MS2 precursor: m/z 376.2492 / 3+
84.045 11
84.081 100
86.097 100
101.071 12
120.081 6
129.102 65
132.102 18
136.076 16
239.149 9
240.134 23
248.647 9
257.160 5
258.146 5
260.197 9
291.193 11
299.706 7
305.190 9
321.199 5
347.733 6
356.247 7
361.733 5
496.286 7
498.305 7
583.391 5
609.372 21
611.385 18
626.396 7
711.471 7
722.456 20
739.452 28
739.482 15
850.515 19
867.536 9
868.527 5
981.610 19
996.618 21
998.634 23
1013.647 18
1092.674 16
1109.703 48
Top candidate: KVREIIQKL
Chance of being right: 0.99
Next best: none found
Precursor mass error: +2.1 ppm | Backbone bonds with an ion: 6 of 8 | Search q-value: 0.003 | From protein: Plastin-3 (PLS3, P13797) | Residues: 52-60 | Observed mass: 1125.726 Da
Fragment assignments: 84.045 (immonium E-18), 84.081 (immonium K-17), 86.097 (immonium L/I), 101.071 (immonium Q), 132.102 (y1), 248.647 (b4-17(2+)), 257.160 (b4(2+)), 260.197 (y2), 305.190 (b5-17(2+)), 361.733 (b6-17(2+)), 496.286 (b4-17), 498.305 (internal VREI), 609.372 (b5-17), 626.396 (b5), 722.456 (b6-17), 739.482 (b6), 850.515 (b7-17), 867.536 (b7), 981.610 (y8-17), 998.634 (y8)

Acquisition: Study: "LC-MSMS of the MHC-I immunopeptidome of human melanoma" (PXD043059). Sample origin: Homo sapiens. Sample details: extract: MHC class I immunoprecipitated peptides. The analysis was done without digesting the sample with a protease. The peptides were measured on orbitrap.